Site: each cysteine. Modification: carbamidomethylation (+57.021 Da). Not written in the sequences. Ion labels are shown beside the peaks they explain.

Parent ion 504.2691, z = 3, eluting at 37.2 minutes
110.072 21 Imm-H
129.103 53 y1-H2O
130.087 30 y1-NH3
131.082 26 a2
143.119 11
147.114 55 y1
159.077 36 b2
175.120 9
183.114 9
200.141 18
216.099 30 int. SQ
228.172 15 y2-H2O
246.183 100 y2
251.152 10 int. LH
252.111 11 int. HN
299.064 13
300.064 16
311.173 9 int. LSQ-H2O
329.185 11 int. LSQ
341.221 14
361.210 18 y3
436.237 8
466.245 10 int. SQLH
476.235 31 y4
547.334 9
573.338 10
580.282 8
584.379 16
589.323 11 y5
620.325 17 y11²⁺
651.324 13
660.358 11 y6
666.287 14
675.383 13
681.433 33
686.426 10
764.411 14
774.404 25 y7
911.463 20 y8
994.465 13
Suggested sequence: TGLSQLHNALN(deam)DVK [high]
PTMs: deamidation on N11; Error: +4.5 ppm; Matched intensity: 69%; Cleavages seen: 10 of 13; Source protein: Exocyst complex component 3 (EXOC3, O60645); Location: 60-73; Taxon: Homo sapiens

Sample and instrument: Sample species: Homo sapiens. Proteolysis was carried out with trypsin. Fragmentation type: HCD.